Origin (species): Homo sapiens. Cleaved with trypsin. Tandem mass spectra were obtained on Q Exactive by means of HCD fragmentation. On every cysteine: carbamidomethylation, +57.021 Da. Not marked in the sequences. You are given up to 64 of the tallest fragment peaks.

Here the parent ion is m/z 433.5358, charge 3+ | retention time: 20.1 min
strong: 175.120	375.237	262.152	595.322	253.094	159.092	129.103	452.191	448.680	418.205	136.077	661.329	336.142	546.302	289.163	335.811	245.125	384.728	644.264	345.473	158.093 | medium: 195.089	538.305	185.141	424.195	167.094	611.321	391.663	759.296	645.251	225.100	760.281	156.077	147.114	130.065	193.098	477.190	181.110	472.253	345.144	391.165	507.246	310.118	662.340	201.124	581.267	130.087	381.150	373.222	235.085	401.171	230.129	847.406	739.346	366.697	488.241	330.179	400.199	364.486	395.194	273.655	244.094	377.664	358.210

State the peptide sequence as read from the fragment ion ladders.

The precursor sits at m/z 433.5358 with charge 3+, so the neutral mass is 1297.586 Da.

y series, read from the C-terminus, starting from water plus a proton (19.018):
y1 175.120: +156.102 = R
y2 289.163: +114.043 = N
y3 418.205: +129.042 = E
y4 546.302: +128.097 = K
y5 661.329: +115.027 = tentatively D
y6 847.406: +186.077 = W
From the last y ion to the whole peptide (MH+): 451.19 = a gap, not read here

b series | from N-terminus | start H+ (1.007):
b2 195.089: +194.082 = a gap that fits G + H (order open)
b 381.150: +186.061 = a gap that fits W, or A + D, or E + G (order open)
b 452.191: +71.041 = A

So far the sequence reads [194.082][186.061]AW[115.027]KENR, with masses in place of the unread parts.

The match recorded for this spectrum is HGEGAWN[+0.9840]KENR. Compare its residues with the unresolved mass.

194.082 = HG (calculated 194.080)
186.061 = EG (calculated 186.064)
115.027 = N[+0.9840] (calculated 115.027)
Whole peptide: calculated 1297.580 Da, measured 1297.586.

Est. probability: 99%
What each peak is:
y1	175.120
y2	289.163
y3	418.205
y4	546.302
y4^2	273.655
y5	661.329
y6	847.406
y8^2	488.241
y10^2	581.267
b2	195.089
b4	381.150
b5	452.191
y1-NH3	158.093
y3-H2O	400.199
a2	167.094
a5	424.195
GEG internal	244.094
imm(W)	159.092